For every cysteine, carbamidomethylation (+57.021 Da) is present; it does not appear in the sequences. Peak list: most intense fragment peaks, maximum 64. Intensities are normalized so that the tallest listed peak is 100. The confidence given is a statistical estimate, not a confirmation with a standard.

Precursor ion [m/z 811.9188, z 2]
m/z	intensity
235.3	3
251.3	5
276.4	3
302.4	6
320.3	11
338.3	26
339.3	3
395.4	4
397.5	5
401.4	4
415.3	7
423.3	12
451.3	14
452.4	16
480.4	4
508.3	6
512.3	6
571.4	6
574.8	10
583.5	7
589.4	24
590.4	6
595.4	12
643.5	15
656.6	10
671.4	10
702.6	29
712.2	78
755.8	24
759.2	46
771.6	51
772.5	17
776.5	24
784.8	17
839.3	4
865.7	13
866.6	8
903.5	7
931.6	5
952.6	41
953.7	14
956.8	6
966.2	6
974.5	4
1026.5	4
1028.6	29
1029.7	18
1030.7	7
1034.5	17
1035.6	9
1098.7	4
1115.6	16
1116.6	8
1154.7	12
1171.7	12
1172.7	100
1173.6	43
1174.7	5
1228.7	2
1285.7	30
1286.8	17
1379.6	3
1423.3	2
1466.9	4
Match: ISHLGYSYIHGTFK - near certain, 99%
Mods: none
Formula: C77H111N19O20
Calculated monoisotopic mass: 1621.8253 Da
Mass error: -1.4 ppm
Backbone bonds with an ion: 10 of 13
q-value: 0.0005
Precursor neutral mass: 1621.823 Da
Fragment matches:
235.3	3	none
251.3	5	none
276.4	3	y_2-H2O
302.4	6	none
320.3	11	b_3-H2O
338.3	26	b_3
339.3	3	none
395.4	4	y_3
397.5	5	none
401.4	4	none
415.3	7	none
423.3	12	a_4
451.3	14	b_4
452.4	16	y_4
480.4	4	a_5
508.3	6	b_5
512.3	6	none
571.4	6	y_5-H2O
574.8	10	none
583.5	7	none
589.4	24	y_5
590.4	6	y_5 iso1
595.4	12	none
643.5	15	y_11(2+) or a_6
656.6	10	none
671.4	10	b_6
702.6	29	none
712.2	78	y_12(2+)
755.8	24	y_13(2+)
759.2	46	none
771.6	51	none
772.5	17	none
776.5	24	none
784.8	17	none
839.3	4	none
865.7	13	y_7
866.6	8	y_7 iso1
903.5	7	b_8-H2O
931.6	5	none
952.6	41	y_8
953.7	14	y_8 iso1
956.8	6	none
966.2	6	none
974.5	4	none
1026.5	4	none
1028.6	29	none
1029.7	18	none
1030.7	7	none
1034.5	17	b_9
1035.6	9	b_9 iso1
1098.7	4	y_9-NH3
1115.6	16	y_9
1116.6	8	y_9 iso1
1154.7	12	y_10-H2O
1171.7	12	b_10
1172.7	100	y_10
1173.6	43	y_10 iso1
1174.7	5	none
1228.7	2	b_11
1285.7	30	y_11
1286.8	17	y_11 iso1
1379.6	3	none
1423.3	2	none
1466.9	4	none

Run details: The enzyme used for digestion was trypsin. The mass spectrometer used for acquisition was LTQ Orbitrap Velos. Low-resolution MS/MS; allow 0.5 m/z on fragment masses.